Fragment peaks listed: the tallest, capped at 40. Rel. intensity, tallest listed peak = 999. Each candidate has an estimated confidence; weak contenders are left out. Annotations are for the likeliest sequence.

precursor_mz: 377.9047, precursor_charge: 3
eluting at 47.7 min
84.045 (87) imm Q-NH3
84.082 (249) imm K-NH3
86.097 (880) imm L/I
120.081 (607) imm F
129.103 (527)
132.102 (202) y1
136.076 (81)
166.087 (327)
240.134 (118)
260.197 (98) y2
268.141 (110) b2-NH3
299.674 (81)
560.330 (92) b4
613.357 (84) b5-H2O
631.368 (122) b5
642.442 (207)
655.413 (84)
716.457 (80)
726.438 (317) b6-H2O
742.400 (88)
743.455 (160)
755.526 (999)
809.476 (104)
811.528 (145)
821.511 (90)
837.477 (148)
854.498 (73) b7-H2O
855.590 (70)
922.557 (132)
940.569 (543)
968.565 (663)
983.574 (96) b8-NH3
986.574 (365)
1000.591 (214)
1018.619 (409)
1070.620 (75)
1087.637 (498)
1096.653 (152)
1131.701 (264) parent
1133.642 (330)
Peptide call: QRFKALQKL, probability 99%
Modified residues: none
Molecular formula: C52H90N16O12
Calculated mass: 1130.6924 Da
Error: -0.1 ppm
Bond coverage: 4 of 8
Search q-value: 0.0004
Source protein: Rho GTPase-activating protein 35 (ARHGAP35, Q9NRY4)
Protein positions: 528-536
Species: Homo sapiens
Order taken from the database: Q1-K4, L6-Q7

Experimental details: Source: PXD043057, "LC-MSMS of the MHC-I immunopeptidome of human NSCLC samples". The sample originates from Homo sapiens. The sample: material: lung tumor tissue; clinical group: non-small cell lung carcinoma; extract: MHC class I immunoprecipitation (W6/32), eluted peptides. No digest: the peptides were measured without adding a protease. The experiment used orbitrap as its mass spectrometer.